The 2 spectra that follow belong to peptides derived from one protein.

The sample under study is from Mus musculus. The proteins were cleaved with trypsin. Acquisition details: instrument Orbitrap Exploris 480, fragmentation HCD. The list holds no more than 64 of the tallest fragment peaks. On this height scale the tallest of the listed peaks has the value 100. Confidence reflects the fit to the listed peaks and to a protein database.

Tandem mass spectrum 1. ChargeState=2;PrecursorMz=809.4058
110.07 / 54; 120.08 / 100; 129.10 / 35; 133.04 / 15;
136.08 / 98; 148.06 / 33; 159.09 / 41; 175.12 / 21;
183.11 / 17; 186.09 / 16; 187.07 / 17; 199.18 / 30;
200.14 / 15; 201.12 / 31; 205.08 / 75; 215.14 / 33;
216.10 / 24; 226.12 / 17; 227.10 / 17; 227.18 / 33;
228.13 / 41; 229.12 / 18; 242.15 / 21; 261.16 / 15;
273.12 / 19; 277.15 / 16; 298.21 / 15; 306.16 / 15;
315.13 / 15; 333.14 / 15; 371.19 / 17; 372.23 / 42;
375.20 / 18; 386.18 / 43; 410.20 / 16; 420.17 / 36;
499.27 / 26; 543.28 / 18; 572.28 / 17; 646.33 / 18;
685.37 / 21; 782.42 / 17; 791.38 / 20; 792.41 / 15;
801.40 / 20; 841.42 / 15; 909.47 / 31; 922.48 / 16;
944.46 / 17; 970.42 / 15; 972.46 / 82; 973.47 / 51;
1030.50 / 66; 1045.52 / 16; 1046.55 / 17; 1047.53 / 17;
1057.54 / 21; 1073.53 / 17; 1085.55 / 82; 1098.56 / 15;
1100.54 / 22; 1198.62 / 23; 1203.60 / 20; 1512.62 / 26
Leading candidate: TFHIFYYLLSGAGE
How sure: confident, 99%
Peaks accounted for: 110.07: imm(H), 120.08: imm(F), 136.08: imm(Y), 148.06: y1, 183.11: internal-LS-H2O, 186.09: internal-GAG, 187.07: y2-H2O, 199.18: internal-LL-CO, 201.12: internal-LS, 205.08: y2, 216.10: internal-SGA, 227.18: internal-LL, 261.16: internal-IF, 273.12: internal-SGAG, 277.15: internal-YL, 315.13: y4-H2O, 333.14: y4, 386.18: b3, 420.17: y5, 499.27: b4, 543.28: b8²⁺, 646.33: b5, 791.38: b6-H2O, 972.46: b7, 1085.55: b8, 1198.62: b9

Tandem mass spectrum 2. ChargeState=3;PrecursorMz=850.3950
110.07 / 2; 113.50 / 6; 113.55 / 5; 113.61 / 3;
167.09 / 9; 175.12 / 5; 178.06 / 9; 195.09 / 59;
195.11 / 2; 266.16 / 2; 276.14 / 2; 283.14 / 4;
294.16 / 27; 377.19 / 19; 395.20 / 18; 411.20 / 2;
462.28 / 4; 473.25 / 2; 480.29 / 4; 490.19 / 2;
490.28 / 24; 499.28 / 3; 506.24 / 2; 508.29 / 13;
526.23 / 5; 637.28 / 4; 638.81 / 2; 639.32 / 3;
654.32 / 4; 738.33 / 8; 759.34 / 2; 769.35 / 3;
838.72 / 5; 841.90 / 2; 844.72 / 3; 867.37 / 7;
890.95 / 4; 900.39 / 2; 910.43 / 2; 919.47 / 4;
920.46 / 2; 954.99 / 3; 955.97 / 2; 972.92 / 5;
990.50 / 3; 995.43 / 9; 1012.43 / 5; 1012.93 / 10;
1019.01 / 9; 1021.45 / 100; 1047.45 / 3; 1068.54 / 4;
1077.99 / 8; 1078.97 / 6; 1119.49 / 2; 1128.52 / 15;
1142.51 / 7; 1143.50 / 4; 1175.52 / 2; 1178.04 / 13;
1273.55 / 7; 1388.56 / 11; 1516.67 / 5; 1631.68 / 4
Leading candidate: GHVTIPGQQDKDMFQETMEAMR
How sure: confident, 99%
Peaks accounted for: 110.07: imm(H), 167.09: a2, 175.12: y1, 195.09: b2, 266.16: a3, 276.14: b3-H2O, 283.14: internal-PGQ, 294.16: b3, 377.19: y3, 395.20: b4, 411.20: internal-PGQQ, 480.29: a5, 490.28: b5-H2O, 506.24: y4, 508.29: b5, 526.23: internal-PGQQD, 637.28: y5, 638.81: b12²⁺, 654.32: internal-PGQQDK, 738.33: y6, 769.35: b14-NH3²⁺, 841.90: b15²⁺, 844.72: precursor-NH3³⁺, 867.37: y7, 972.92: y16²⁺, 995.43: y8, 1012.43: y17-H2O²⁺, 1012.93: y17-NH3²⁺, 1021.45: y17²⁺, 1077.99: y18²⁺, 1119.49: y19-H2O²⁺, 1128.52: y19²⁺, 1142.51: y9, 1178.04: y20²⁺, 1273.55: y10, 1388.56: y11, 1516.67: y12, 1631.68: y13

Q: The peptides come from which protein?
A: Myosin-9 (Myh9, Q8VDD5).